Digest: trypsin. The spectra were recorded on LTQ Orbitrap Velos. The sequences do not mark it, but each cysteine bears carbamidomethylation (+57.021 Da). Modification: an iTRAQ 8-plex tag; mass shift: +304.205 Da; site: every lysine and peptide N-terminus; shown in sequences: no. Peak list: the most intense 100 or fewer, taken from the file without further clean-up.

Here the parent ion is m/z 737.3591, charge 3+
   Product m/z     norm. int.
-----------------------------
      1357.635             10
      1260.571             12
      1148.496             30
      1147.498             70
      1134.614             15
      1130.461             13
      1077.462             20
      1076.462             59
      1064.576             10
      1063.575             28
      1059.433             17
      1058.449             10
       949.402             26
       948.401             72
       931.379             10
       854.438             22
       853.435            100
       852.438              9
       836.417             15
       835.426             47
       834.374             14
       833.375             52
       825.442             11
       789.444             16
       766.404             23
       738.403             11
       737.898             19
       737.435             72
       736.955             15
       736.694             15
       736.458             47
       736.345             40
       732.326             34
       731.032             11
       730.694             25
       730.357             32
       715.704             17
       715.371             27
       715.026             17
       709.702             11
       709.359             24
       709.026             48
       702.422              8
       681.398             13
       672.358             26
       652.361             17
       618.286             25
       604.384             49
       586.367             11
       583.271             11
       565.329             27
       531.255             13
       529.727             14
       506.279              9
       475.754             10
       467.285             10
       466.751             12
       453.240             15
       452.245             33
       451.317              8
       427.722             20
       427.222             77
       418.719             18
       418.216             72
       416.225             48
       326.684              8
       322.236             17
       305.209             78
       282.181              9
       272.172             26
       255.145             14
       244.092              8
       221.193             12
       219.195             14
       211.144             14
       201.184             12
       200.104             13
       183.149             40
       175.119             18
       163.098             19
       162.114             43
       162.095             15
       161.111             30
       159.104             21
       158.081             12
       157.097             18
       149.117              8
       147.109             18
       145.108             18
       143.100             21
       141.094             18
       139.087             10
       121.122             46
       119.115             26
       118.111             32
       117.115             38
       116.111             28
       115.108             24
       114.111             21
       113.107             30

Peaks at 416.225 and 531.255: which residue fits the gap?
The difference is 115.030, which corresponds to aspartate (D), residue mass 115.027.

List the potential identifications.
{"M(+15.99)LSNSPIAQDTNSDGSPR": 0.99}

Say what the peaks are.
tag reporter (113.107), tag reporter (114.111), tag reporter (115.108), tag reporter (116.111), tag reporter (117.115), tag reporter (118.111), tag reporter (119.115), tag reporter (121.122), y1 (175.119), internal PI-CO (183.149), y4-NH3 2+ (200.104), internal PI (211.144), internal QD (244.092), y2-NH3 (255.145), y2 (272.172), internal PIA (282.181), y4 (416.225), b1 (452.245), y10-H2O 2+ (529.727), y5 (531.255), b2 (565.329), y6 (618.286), b3 (652.361), y7 (732.326), b4 (766.404), b5-CH4SO (789.444), a5 (825.442), y8 (833.375), y8 iso1 (834.374), b5-H2O (835.426), b5-NH3 (836.417), b5 (853.435), b5 iso1 (854.438), y9-NH3 (931.379), y9 (948.401), y9 iso1 (949.402), y10-H2O (1058.449), y10-NH3 (1059.433), b7 (1063.575), b7 iso1 (1064.576), y10 (1076.462), y10 iso1 (1077.462), y11-NH3 (1130.461), b8 (1134.614), y11 (1147.498), y11 iso1 (1148.496), y12 (1260.571), y13 (1357.635)

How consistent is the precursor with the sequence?
The expected m/z is 737.3602, making the error -1.5 ppm.

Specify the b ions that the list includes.
b1, b2, b3, b4, b5, b7 and b8.